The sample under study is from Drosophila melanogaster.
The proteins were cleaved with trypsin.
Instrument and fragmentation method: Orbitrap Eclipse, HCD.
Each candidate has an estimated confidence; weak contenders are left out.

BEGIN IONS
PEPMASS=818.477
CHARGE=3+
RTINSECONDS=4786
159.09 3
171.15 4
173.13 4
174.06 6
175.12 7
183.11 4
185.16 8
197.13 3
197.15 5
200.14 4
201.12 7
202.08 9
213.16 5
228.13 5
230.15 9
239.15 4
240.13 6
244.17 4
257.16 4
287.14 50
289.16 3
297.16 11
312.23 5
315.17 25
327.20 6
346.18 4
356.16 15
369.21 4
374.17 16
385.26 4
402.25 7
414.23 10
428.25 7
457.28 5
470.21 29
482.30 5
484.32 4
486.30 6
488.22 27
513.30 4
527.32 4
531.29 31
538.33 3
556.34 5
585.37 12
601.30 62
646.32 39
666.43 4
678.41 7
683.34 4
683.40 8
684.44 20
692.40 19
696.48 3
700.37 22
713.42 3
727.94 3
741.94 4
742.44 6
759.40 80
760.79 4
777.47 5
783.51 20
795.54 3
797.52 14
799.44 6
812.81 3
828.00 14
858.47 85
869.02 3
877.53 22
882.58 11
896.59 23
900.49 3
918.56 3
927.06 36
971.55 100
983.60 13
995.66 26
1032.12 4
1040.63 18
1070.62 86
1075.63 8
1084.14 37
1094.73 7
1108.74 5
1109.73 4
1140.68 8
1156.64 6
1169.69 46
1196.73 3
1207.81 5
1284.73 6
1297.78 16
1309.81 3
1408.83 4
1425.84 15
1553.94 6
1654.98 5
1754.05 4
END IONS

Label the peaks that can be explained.
y1+ 175.12
y2+ 289.16
y3+ 402.25
y4+ 531.29
y5+ 646.32
y6+ 759.40
y7+ 858.47
y8+ 971.55
y9+ 1070.62
y10+ 1169.69
y11+ 1297.78
y12+ 1425.84
y12++ 713.42
y13+ 1553.94
y13++ 777.47
y14+ 1654.98
y14++ 828.00
y15+ 1754.05
y15++ 877.53
y16++ 927.06
y17++ 983.60
y18++ 1040.63
y19++ 1084.14
y20++ 1140.68
y20+++ 760.79
b1+ 174.06
b2+ 287.14
b3+ 374.17
b4+ 488.22
b5+ 601.30
b6+ 700.37
b7+ 799.44
b8+ 900.49
b10+ 1156.64
b11+ 1284.73
b12++ 692.40
b13++ 741.94
y12-NH3+ 1408.83
y15-NH3++ 869.02
y16-NH3++ 918.56
y18-NH3++ 1032.12
y19-NH3++ 1075.63
b3-H2O+ 356.16
b4-H2O+ 470.21
b6-NH3+ 683.34
b12-H2O++ 683.40
a3+ 346.18
precursor-NH3+++ 812.81
int(LS-CO) 173.13
int(LS-H2O) 183.11
int(LV-CO) 185.16
int(NL-CO) 200.14
int(LS) 201.12
int(SN) 202.08
int(LV) 213.16
int(NL) 228.13
int(TK) 230.15
int(KQ) 257.16
int(LSN-H2O) 297.16
int(LVV) 312.23
int(LSN) 315.17
int(NLV) 327.20
int(KQK) 385.26
int(SNLV) 414.23
int(LSNL) 428.25
int(VTKQ) 457.28
int(KQKV) 484.32
int(TKQK) 486.30
b13++ 13C 742.44

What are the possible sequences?
- (ac)-MLSNLVVTKQKVVLVIDELNR (0.99)